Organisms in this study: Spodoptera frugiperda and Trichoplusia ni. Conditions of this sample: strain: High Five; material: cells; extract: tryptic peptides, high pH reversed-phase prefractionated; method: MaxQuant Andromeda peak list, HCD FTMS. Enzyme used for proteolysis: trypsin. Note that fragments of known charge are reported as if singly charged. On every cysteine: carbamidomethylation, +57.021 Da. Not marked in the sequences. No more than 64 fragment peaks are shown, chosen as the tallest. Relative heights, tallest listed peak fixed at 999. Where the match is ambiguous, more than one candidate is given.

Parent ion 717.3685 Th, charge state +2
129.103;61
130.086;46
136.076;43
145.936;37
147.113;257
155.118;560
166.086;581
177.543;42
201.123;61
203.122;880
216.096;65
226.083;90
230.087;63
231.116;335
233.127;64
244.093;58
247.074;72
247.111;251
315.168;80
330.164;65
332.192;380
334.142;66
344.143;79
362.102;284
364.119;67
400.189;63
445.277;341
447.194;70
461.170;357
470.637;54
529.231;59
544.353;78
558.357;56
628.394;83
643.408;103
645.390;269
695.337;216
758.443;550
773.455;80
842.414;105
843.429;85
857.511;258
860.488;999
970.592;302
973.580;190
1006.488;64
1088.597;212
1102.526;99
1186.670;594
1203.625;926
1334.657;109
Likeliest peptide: VMDDISQTVINAK - very high
Modifications: none | Chemical formula: C60H104N16O22S | Backbone bonds with an ion: 11 of 12
Assigned peaks: 129.103 (y1-H2O), 130.086 (y1-NH3), 147.113 (y1), 201.123 (y2-NH3), 203.122 (a2), 216.096 (int SQ), 231.116 (b2), 247.074 (int MD), 315.168 (y3-NH3), 332.192 (y3), 344.143 (int DDI), 362.102 (int MDD), 445.277 (y4), 461.170 (b4), 544.353 (y5), 645.390 (y6), 773.455 (y7), 860.488 (y8), 973.580 (y9), 1088.597 (y10), 1102.526 (b10), 1203.625 (y11), 1334.657 (y12)